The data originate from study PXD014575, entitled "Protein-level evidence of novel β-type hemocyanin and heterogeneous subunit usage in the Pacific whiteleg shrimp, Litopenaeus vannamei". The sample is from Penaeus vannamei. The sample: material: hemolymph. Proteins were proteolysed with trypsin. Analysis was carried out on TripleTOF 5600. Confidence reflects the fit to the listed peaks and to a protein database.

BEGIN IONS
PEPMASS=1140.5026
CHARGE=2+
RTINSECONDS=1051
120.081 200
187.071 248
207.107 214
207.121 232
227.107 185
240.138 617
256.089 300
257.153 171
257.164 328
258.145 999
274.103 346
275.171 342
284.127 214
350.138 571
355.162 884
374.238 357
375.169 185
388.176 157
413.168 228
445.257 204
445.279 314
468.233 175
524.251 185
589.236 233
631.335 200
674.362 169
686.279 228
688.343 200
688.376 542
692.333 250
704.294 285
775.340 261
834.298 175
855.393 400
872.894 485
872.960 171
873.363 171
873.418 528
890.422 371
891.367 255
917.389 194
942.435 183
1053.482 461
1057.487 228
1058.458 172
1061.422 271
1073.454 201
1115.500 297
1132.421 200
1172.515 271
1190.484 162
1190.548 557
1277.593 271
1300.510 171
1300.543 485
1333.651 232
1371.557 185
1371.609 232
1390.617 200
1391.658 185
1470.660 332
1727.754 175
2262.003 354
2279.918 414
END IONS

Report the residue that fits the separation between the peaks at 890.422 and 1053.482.
The gap equals 163.060 and corresponds to tyrosine (Y), which has a residue mass of 163.063.

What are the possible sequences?
ADSFDPAADLSHYSDGGEAVQK
Conf.: 0.99

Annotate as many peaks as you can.
120.081 = imm F | 187.071 = b2 | 256.089 = b3-H2O | 258.145 = y2-NH3 | 274.103 = b3 | 275.171 = y2 | 284.127 = internal DPA | 355.162 = internal DPAA | 374.238 = y3 | 445.279 = y4 | 631.335 = y6 | 686.279 = b7-H2O | 688.376 = y7 | 704.294 = b7 | 775.340 = b8 | 872.894 = y17^2 | 890.422 = y9 | 1053.482 = y10 | 1058.458 = b21-H2O^2 | 1172.515 = y11-H2O | 1190.548 = y11 | 1277.593 = y12 | 1390.617 = b13 | 1727.754 = y17-NH3

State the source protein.
Hemocyanin subunit L1 (A0A059TEW9), residues 57 to 78; number of other genes with the same peptide: 2.

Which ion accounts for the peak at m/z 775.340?
The ion b8 accounts for m/z 775.340: the first 8 residues (ADSFDPAA), charge 1+.

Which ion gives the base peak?
Ion: y2-NH3. m/z: 258.145. Corresponds to the last 2 residues (QK), charge 1+ after loss of ammonia.